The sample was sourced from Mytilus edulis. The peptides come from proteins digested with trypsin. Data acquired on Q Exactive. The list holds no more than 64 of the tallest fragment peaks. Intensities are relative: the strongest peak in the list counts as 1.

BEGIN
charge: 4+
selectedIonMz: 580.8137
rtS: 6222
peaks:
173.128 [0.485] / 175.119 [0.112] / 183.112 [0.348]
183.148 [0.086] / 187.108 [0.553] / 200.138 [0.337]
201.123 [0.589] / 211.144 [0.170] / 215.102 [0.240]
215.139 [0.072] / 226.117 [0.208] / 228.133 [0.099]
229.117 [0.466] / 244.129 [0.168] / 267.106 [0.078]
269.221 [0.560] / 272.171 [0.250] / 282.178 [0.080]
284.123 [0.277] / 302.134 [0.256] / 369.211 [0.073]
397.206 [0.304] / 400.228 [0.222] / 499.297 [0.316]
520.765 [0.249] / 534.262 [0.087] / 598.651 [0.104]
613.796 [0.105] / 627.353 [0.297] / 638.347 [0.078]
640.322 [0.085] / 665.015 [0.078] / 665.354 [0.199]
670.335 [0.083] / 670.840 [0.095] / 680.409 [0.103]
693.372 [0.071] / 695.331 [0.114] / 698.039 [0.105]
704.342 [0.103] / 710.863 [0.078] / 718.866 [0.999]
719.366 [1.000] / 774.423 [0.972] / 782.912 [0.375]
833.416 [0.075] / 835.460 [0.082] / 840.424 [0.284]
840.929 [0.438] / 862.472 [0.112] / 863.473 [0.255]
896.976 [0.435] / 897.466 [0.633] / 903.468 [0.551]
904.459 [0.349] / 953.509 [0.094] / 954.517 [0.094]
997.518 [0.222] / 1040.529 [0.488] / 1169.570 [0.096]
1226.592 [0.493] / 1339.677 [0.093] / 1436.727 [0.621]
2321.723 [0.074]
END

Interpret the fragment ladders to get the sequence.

Precursor at m/z 580.8137 and 4+, hence neutral mass 2319.226 Da.

y ladder, starting at 19.018 for water plus a proton, read from the C-terminus:
y1 175.119: +156.101 = R
y2 272.171: +97.052 = P
y3 400.228: +128.057 = Q
y4 499.297: +99.069 = V
y5 627.353: +128.056 = Q
y6 774.423: +147.070 = F
y7 903.468: +129.045 = E
y8 1040.529: +137.061 = H
y9 1169.570: +129.041 = E
y10 1226.592: +57.022 = G
y11 1339.677: +113.085 = L/I
y12 1436.727: +97.050 = P
Gap between the last y ion and the whole peptide (MH+): 883.51 = a gap of unknown composition

These singly charged ions give only part of the sequence: [883.51]PLGEHEFQVQPR. L is written for L/I.

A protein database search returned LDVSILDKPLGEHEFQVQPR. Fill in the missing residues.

LDVSILDK weighs 883.501, for the gap of 883.51.
The peptide's calculated mass is 2319.222 Da.

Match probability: 99%
Peak annotations: [(175.119, "y(1)"), (183.148, "internal-PL-CO"), (187.108, "internal-VS"), (200.138, "internal-QV-CO"), (201.123, "a(2)"), (211.144, "internal-PL"), (215.102, "internal-DV"), (226.117, "internal-QP"), (228.133, "internal-QV"), (229.117, "b(2)"), (244.129, "internal-DK"), (267.106, "internal-EH"), (272.171, "y(2)"), (284.123, "internal-DVS-H2O"), (302.134, "internal-DVS"), (397.206, "b(4)-H2O"), (400.228, "y(3)"), (499.297, "y(4)"), (520.765, "y(8)^2"), (534.262, "internal-PLGEH"), (613.796, "y(10)^2"), (627.353, "y(5)"), (665.015, "y(17)^3"), (670.335, "y(11)^2"), (670.840, "y(11)^2 isotope"), (698.039, "y(18)^3"), (718.866, "y(12)^2"), (719.366, "y(12)^2 isotope"), (774.423, "y(6)"), (782.912, "y(13)^2"), (840.424, "y(14)^2"), (840.929, "y(14)^2 isotope"), (896.976, "y(15)^2"), (903.468, "y(7)"), (953.509, "y(16)^2"), (1040.529, "y(8)"), (1169.570, "y(9)"), (1226.592, "y(10)"), (1339.677, "y(11)"), (1436.727, "y(12)")]